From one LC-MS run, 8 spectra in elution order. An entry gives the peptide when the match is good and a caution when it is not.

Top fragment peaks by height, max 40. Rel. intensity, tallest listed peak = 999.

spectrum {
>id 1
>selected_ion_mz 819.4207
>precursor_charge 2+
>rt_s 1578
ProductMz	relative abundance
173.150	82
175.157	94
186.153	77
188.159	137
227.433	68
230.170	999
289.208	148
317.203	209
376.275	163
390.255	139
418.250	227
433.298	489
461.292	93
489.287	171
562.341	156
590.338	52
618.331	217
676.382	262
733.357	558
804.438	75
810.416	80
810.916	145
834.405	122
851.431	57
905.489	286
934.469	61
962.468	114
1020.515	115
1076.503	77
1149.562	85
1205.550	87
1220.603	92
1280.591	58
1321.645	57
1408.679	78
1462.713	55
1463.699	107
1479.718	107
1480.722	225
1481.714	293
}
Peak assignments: 376.275 y1, 433.298 y2, 562.341 y3, 676.382 y4, 804.438 y5, 905.489 y6, 1020.515 y7, 1149.562 y8, 1220.603 y9, 1321.645 y10, 317.203 b1, 418.250 b2, 489.287 b3, 618.331 b4, 733.357 b5, 834.405 b6, 962.468 b7, 1076.503 b8, 1205.550 b9, 289.208 a1, 390.255 a2, 461.292 a3, 590.338 a4, 934.469 a7, 810.416 p-H2O++, 810.916 p-NH3++, 230.170 intact tag
Putative peptide: (tmt)-STAEDTQNEGK(tmt)
Confidence: almost certain, 99%
Mods: a TMT 6/10/11-plex tag on the N-terminus and a TMT 6/10/11-plex tag on K11 | Theoretical neutral mass: 1636.8310 Da | Mass error: -2.5 ppm | Bond coverage: 10 of 10 | Neutral mass: 1636.827 Da | Peptide ends: one end was not made by the enzyme

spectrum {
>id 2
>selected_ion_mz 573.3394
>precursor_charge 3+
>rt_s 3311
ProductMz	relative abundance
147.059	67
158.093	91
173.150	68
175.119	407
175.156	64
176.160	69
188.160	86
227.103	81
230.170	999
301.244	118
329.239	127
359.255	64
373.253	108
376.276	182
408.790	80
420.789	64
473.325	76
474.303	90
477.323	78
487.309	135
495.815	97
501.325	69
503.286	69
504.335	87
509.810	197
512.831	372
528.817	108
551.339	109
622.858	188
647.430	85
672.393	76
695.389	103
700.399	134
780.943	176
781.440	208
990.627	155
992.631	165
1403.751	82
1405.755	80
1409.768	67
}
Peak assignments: 175.119 y1, 474.303 y4, 700.399 y6, 695.389 y10++, 329.239 b1, 503.286 b2, 509.810 b5++, 622.858 b7++, 672.393 b8++, 158.093 y1-NH3, 301.244 a1, 230.170 intact tag
Putative peptide: [+229.1629]-VC[+71.0371]ASK[+229.1629]PEVTVR
Confidence: highly likely, 85%
Neutral mass: 1716.996 Da

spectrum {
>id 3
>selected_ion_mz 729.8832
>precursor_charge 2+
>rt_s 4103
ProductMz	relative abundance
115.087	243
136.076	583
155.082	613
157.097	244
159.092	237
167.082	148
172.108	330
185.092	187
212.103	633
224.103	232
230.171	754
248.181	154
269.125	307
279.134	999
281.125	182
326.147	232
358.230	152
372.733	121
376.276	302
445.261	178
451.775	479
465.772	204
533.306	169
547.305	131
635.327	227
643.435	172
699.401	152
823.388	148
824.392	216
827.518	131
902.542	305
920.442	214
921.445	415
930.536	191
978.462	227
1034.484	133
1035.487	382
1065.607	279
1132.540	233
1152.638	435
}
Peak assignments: no assignments
Putative peptide: not identified
Neutral mass: 1457.752 Da

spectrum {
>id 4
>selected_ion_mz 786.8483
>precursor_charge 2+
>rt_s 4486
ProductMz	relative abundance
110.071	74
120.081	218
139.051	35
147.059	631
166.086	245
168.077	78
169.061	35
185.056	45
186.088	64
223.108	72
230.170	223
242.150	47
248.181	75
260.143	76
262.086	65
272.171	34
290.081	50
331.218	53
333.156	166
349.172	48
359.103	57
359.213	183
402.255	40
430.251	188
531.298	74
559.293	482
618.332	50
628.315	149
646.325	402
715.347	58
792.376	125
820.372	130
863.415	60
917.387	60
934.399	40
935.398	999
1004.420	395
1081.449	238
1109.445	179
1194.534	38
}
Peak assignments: 166.086 y1, 223.108 y2, 359.213 b1, 430.251 b2, 559.293 b3, 646.325 b4, 820.372 b5, 935.398 b6, 1109.445 b7, 333.156 y3-H2O, 628.315 b4-H2O, 917.387 b6-H2O, 331.218 a1, 402.255 a2, 531.298 a3, 618.332 a4, 792.376 a5, 1081.449 a7, 186.088 internal QG, 242.150 internal LQ, 262.086 internal SC[+71.0371], 290.081 internal C[+71.0371]D, 120.081 imm(F), 230.170 intact tag
Putative peptide: [+229.1629]-EAESC[+71.0371]DC[+71.0371]LQGF
Confidence: highly likely, 90%
Neutral mass: 1571.682 Da

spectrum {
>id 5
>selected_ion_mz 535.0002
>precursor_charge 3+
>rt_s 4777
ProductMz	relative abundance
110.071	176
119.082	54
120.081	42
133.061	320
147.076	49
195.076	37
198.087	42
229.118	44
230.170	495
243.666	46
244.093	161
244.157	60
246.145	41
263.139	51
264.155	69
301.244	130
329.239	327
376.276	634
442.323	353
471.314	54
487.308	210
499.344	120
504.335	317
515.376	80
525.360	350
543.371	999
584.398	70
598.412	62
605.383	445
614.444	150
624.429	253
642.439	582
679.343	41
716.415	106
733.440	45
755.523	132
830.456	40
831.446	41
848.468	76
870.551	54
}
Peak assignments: 376.276 y1, 504.335 y2, 605.383 y3, 733.440 y4, 848.468 y5, 329.239 b1, 442.323 b2, 543.371 b3, 642.439 b4, 755.523 b5, 870.551 b6, 487.308 y2-NH3, 244.157 y2-NH3++, 716.415 y4-NH3, 830.456 y5-H2O, 831.446 y5-NH3, 525.360 b3-H2O, 624.429 b4-H2O, 301.244 a1, 515.376 a3, 614.444 a4, 229.118 internal IN(deam), 244.093 internal N(deam)Q, 230.170 intact tag
Putative peptide: (tmt)-VLTVIN(deam)QTQK(tmt)
Confidence: almost certain, 99%
Mods: a TMT 6/10/11-plex tag on the N-terminus, deamidation on N6 and a TMT 6/10/11-plex tag on K10 | Theoretical neutral mass: 1601.9758 Da | Mass error: +1.8 ppm | Bond coverage: 9 of 9 | Neutral mass: 1601.979 Da

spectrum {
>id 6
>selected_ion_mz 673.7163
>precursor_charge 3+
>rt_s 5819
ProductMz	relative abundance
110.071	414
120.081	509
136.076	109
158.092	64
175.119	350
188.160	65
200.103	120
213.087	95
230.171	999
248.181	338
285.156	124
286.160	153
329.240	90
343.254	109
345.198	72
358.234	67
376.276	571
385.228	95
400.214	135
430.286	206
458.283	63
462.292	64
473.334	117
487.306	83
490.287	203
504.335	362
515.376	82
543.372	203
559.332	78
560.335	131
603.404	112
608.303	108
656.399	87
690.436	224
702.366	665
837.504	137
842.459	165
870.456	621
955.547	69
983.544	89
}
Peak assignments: 376.276 y1, 504.335 y2, 603.404 y3, 690.436 y4, 837.504 y5, 490.287 b2, 702.366 b4, 870.456 b6, 983.544 b7, 487.306 y2-NH3, 462.292 a2, 842.459 a6, 955.547 a7, 200.103 internal AQ, 213.087 internal PD, 120.081 imm(F), 136.076 imm(Y), 230.171 intact tag
Putative peptide: (tmt)-PYPDPAIAQFSVQK(tmt)
Confidence: almost certain, 99%
Mods: a TMT 6/10/11-plex tag on the N-terminus and a TMT 6/10/11-plex tag on K14 | Theoretical neutral mass: 2018.1243 Da | Mass error: +1.4 ppm | Bond coverage: 9 of 13 | Neutral mass: 2018.127 Da | Peptide ends: one end was not made by the enzyme

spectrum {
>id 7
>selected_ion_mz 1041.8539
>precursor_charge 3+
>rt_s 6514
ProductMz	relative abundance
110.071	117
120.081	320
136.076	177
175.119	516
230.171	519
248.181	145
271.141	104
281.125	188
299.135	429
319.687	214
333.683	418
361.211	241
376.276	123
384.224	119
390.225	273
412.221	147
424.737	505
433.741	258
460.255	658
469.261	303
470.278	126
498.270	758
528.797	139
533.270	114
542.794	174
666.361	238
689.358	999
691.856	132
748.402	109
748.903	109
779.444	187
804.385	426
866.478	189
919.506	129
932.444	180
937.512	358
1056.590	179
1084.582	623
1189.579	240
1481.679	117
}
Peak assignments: 175.119 y1, 533.270 y5, 689.358 y7, 804.385 y8, 932.444 y9, 1189.579 y12, 1481.679 y14, 361.211 b1, 498.270 b2, 666.361 b4, 333.683 b4++, 779.444 b5, 390.225 b5++, 866.478 b6, 433.741 b6++, 937.512 b7, 469.261 b7++, 1084.582 b8, 542.794 b8++, 691.856 b11++, 748.402 b12++, 424.737 b6-H2O++, 919.506 b7-H2O, 460.255 b7-H2O++, 470.278 a2, 1056.590 a8, 281.125 internal PSN-H2O, 299.135 internal PSN, 412.221 internal PSNI, 110.071 imm(H), 120.081 imm(F), 136.076 imm(Y), 230.171 intact tag, 748.903 b12++ isotope
Putative peptide: (tmt)-MHPALSAFPSNIFYEGSLQN(deam)GVTAADR
Confidence: almost certain, 99%
Mods: a TMT 6/10/11-plex tag on the N-terminus and deamidation on N20 | Theoretical neutral mass: 3122.5334 Da | Mass error: +2.1 ppm | Bond coverage: 16 of 26 | Neutral mass: 3122.540 Da

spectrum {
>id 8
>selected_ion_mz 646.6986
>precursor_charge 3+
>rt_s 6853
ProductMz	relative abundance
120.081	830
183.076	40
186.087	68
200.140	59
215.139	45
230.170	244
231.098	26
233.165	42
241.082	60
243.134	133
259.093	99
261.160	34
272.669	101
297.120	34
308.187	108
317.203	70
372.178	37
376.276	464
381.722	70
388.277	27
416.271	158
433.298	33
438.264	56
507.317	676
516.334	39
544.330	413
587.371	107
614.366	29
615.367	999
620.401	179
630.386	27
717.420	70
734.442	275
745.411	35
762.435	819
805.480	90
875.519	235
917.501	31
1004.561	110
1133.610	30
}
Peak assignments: 376.276 y1, 507.317 y2, 620.401 y3, 734.442 y4, 805.480 y5, 317.203 b1, 416.271 b2, 544.330 b3, 615.367 b4, 762.435 b5, 875.519 b6, 1004.561 b7, 1133.610 b8, 717.420 y4-NH3, 917.501 y6-NH3, 745.411 b5-NH3, 388.277 a2, 516.334 a3, 587.371 a4, 186.087 internal AN, 215.139 internal LE-CO, 231.098 internal EE-CO, 233.165 internal FL-CO, 241.082 internal EE-H2O, 243.134 internal LE, 259.093 internal EE, 261.160 internal FL, 372.178 internal LEE, 120.081 imm(F), 230.170 intact tag
Putative peptide: (tmt)-SVQAFLEEANLMK(tmt)
Confidence: almost certain, 99%
Mods: a TMT 6/10/11-plex tag on the N-terminus and a TMT 6/10/11-plex tag on K13 | Theoretical neutral mass: 1937.0698 Da | Mass error: +2.2 ppm | Bond coverage: 12 of 12 | Neutral mass: 1937.074 Da | Peptide ends: one end was not made by the enzyme

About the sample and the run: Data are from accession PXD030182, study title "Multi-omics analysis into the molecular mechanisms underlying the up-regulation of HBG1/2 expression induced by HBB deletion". The sample material stems from Homo sapiens. Sample conditions: strain: HUDEP2; material: cells; mixed conditions: wild type and HBB knockout. Protease used: trypsin. Precursors were fragmented using HCD; instrument: LTQ Orbitrap.